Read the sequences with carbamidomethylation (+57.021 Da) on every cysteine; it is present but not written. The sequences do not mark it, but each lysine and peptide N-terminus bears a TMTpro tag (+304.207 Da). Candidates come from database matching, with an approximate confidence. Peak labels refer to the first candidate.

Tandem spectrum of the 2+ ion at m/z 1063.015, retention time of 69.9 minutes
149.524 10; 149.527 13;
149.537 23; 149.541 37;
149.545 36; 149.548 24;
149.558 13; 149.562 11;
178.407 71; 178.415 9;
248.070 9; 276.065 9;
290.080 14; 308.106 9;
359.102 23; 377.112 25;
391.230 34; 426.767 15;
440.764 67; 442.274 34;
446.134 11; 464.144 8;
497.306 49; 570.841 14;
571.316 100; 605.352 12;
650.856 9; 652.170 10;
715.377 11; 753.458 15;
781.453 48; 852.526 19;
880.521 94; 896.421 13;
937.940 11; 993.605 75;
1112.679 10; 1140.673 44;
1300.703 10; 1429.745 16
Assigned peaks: 442.27 = b1, 571.32 = b2, 781.45 = b4, 880.52 = b5, 993.61 = b6, 1140.67 = b7, 570.84 = b7^2, 1300.70 = b8, 650.86 = b8^2, 1429.75 = b9, 715.38 = b9^2, 896.42 = b12^2, 937.94 = b13-18^2, 753.46 = a4, 852.53 = a5, 1112.68 = a7, 248.07 = int SC, 276.07 = int CD, 290.08 = int CE, 308.11 = int FC, 359.10 = int CES-18, 377.11 = int CES, 464.14 = int SCDT
Putative peptide: HEPLVLFCESCDTLT
Confidence in the match: confident, 99%
Also possible: n/a
Modifications: only the fixed ones | Formula: C86[13C]7H146N20[15N]2O30S2 | Intensity explained: 58% | Cleavages seen: 9 of 14 | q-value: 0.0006 | Neutral mass: 2124.015 Da | Specificity: one end was not made by the enzyme | Residues the ladder does not order: P3-L4, S10-D12, T13-T15

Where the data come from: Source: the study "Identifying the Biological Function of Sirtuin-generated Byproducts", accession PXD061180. In terms of species, the sample is from Homo sapiens. Conditions of this sample: strain: HCT116; material: cell lysate; extract: soluble fraction after 48-58 °C heat gradient; multiplexed treatments: water control, O-acetyl-ADP-ribose, ADP-ribose, nicotinamide, NAD, AMP (1 mM each). Proteolysis: trypsin. How were the spectra acquired? On Orbitrap Fusion Lumos, using HCD.